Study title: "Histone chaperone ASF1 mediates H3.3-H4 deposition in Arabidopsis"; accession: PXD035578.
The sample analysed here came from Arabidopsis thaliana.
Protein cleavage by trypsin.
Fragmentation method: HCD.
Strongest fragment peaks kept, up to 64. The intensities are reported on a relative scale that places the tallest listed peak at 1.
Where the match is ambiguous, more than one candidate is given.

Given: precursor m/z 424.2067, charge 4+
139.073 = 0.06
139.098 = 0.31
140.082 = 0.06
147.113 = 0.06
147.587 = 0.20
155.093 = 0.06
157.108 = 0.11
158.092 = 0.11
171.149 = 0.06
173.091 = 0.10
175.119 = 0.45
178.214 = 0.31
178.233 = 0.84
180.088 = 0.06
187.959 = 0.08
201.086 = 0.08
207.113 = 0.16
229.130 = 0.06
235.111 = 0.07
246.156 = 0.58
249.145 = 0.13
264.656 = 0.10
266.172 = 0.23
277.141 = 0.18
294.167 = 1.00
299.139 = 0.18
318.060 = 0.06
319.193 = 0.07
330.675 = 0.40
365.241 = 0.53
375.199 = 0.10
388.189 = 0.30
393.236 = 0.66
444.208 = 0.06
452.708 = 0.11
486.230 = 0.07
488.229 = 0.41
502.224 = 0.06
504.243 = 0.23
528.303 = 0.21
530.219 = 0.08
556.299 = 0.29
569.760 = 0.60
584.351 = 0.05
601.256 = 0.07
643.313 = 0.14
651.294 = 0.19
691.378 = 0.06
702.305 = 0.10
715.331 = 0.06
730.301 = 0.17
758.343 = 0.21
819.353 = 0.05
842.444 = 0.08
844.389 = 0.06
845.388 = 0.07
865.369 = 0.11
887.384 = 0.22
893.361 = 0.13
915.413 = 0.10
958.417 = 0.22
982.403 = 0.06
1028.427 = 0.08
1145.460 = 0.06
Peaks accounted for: 294.167 = b2 | 393.236 = b3 | 569.760 = y9(2+) | 246.156 = y2 | 365.241 = a3 | 175.119 = y1 | 488.229 = y8(2+) | 330.675 = y5(2+) | 388.189 = y6(2+) | 556.299 = b4 | 504.243 = y4 | 266.172 = a2 | 958.417 = y8-NH3 | 887.384 = y7-NH3 | 528.303 = a4 | 758.343 = y6-NH3 | 147.587 = b2(2+) | 651.294 = y10(2+) | 277.141 = b2-NH3 | 643.313 = y5-NH3 | 452.708 = y7(2+) | 158.092 = y1-NH3 | 157.108 = y1-H2O | 375.199 = y3 | 173.091 = int AE-CO | 530.219 = int EDRE | 201.086 = int AE | 486.230 = y4-H2O | 229.130 = y2-NH3 | 139.073 = b2-NH3(2+)
Interpretation: RHVYYAEDREEAR
Est. probability: 99%
Could also be: -
Formula: C72H108N24O24
Theoretical neutral mass: 1692.7968 Da
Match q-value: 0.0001
Protein's organism: Arabidopsis thaliana
Measured neutral mass: 1692.798 Da
Order taken from the database: R1-H2